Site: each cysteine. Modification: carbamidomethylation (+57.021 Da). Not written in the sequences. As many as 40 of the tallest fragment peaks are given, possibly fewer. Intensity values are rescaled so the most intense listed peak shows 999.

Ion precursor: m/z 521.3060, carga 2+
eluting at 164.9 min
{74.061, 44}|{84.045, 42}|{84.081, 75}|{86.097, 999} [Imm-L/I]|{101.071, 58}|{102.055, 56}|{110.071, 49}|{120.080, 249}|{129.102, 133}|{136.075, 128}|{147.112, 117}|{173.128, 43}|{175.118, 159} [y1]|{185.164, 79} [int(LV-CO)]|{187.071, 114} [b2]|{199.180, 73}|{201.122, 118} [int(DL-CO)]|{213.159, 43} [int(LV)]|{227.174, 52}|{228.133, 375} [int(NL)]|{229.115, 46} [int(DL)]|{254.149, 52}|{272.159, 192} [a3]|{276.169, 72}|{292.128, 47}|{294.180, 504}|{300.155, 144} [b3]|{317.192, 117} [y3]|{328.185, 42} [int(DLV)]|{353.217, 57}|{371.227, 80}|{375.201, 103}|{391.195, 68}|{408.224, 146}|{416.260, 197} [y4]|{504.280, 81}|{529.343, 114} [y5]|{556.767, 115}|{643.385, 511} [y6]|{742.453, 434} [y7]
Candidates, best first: {"ADLVNLVAAR": "almost certain, 99%"}
Calculated monoisotopic mass: 1040.5978 Da
Share of listed intensity explained: 60%
Bond coverage: 7 of 9
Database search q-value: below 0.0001
Observed mass: 1040.597 Da

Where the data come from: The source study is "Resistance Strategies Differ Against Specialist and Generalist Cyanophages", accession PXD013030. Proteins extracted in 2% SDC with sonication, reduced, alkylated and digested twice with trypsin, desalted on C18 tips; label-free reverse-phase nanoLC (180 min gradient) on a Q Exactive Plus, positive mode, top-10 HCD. Sample conditions: organism: Synechococcus; treatment: cyanophage infection. Cleavage enzyme: trypsin. Fragmentation was carried out by HCD.